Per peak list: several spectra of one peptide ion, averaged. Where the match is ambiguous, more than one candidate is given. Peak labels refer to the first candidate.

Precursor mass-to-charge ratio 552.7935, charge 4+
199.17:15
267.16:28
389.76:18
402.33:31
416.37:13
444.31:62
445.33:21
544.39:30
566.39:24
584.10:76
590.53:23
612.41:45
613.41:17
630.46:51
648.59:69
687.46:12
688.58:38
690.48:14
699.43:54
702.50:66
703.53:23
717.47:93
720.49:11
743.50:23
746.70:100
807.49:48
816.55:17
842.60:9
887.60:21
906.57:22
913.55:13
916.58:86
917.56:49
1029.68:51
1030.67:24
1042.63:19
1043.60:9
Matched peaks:
y3+: 402.33
y5+: 702.50
y7+: 916.58
y8+: 1029.68
y9++: 584.10
y9+++: 389.76
y10++: 648.59
y12++: 746.70
b4+: 444.31
b6+: 630.46
b7+: 717.47
b9+: 913.55
b10+: 1042.63
b11++: 590.53
b6-H2O+: 612.41
b7-H2O+: 699.43
b13-H2O++: 688.58
a4+: 416.37
b4+ isotope: 445.33
y5+ isotope: 703.53
y7+ isotope: 917.56
y8+ isotope: 1030.67
b10+ isotope: 1043.60
Putative IDs:
1. SREAVSSPVEHLTLHYQVR: high, 99%
Molecular formula: C96H154N30O30
Theoretical neutral mass: 2207.1447 Da
Bonds covered: 9 of 18
Order not shown by the fragments: S1-A4, V5-S6, P8-V9, T13-L14, H15-Y16, Q17-R19

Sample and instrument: Material from Zea mays was analysed. MS/MS fragmentation: HCD. MS2 resolution: low (0.5 m/z tolerance).